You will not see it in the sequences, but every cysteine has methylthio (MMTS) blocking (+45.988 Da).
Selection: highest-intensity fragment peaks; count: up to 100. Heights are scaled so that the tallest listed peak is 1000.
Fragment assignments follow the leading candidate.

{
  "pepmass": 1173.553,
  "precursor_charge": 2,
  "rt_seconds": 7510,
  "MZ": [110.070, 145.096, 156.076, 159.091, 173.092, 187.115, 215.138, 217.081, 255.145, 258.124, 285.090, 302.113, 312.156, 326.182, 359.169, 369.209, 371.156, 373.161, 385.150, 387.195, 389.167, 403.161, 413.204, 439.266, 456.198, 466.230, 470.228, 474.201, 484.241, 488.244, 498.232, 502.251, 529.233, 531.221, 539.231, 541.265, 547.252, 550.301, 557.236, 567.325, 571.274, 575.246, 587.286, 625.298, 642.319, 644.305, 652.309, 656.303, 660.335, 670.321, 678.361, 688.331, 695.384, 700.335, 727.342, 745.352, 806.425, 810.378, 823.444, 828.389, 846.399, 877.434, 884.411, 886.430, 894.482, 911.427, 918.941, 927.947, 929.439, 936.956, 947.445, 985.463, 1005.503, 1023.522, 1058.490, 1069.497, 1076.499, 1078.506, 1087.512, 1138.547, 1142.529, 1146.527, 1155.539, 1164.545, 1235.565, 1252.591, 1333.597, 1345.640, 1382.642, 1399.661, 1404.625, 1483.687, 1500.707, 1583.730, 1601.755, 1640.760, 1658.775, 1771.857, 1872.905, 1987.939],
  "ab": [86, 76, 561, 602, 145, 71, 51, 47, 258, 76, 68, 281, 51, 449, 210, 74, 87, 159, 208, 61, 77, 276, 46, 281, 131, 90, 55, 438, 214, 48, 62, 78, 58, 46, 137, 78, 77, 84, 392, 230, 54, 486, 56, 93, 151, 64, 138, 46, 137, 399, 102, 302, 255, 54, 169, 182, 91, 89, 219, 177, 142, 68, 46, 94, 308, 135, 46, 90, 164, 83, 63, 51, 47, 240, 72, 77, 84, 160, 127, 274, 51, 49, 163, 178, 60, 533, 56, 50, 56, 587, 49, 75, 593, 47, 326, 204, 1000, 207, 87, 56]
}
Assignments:
m/z 1658.775: y15
m/z 159.091: imm. W
m/z 1500.707: y13
m/z 1399.661: y12
m/z 156.076: y1
m/z 1252.591: y11
m/z 575.246: b5
m/z 326.182: y3
m/z 474.201: b4
m/z 670.321: b6-H2O
m/z 557.236: b5-H2O
m/z 1601.755: y14
m/z 894.482: y8
m/z 688.331: b6
m/z 439.266: y4
m/z 302.113: WD internal
m/z 403.161: WDT internal
m/z 1138.547: y10
m/z 255.145: y2
m/z 695.384: y6
m/z 1023.522: y9
m/z 567.325: y5
m/z 823.444: y7
m/z 359.169: b3
m/z 385.150: WDT-H2O internal
m/z 1771.857: y16
m/z 1640.760: y15-H2O
m/z 745.352: b7
m/z 1164.545: p-H2O++
m/z 828.389: b8-H2O
m/z 727.342: b7-H2O
m/z 929.439: b9-H2O
m/z 1078.506: y19-H2O++
m/z 173.092: b2
m/z 846.399: b8
m/z 660.335: a6
m/z 1087.512: y19++
m/z 678.361: y6-NH3
m/z 886.430: y16++
m/z 927.947: y17-H2O++
m/z 1872.905: y17
m/z 110.070: imm. H
m/z 1076.499: b10-H2O
m/z 550.301: y5-NH3
m/z 936.956: y17++
m/z 547.252: a5
m/z 145.096: a2
m/z 258.124: AW internal
m/z 1483.687: y13-NH3
m/z 877.434: y16-H2O++
m/z 947.445: b9
m/z 1235.565: y11-NH3
m/z 1987.939: y18
m/z 1382.642: y12-NH3
m/z 700.335: y12++
m/z 985.463: y18-H2O++
m/z 215.138: TL internal
m/z 217.081: DT internal
m/z 1005.503: y9-H2O
Peptide call: TAWDTLGTTFNDEAQQQLAVH
Estimated confidence: 99%
Molecular formula: C102H152N28O36
Bond coverage: 19 of 20
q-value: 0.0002
Taxon: Heligmosomoides polygyrus
Neutral mass: 2345.091 Da
Cleavage: one end was not made by the enzyme

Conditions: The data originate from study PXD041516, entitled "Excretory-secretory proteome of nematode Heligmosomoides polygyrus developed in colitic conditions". The biological material was derived from Heligmosomoides polygyrus bakeri. Sample details: material: excretory-secretory products; time: L4 stage (6 days post infection). Digestion of the proteins employed trypsin. Source instrument: LTQ Orbitrap Elite.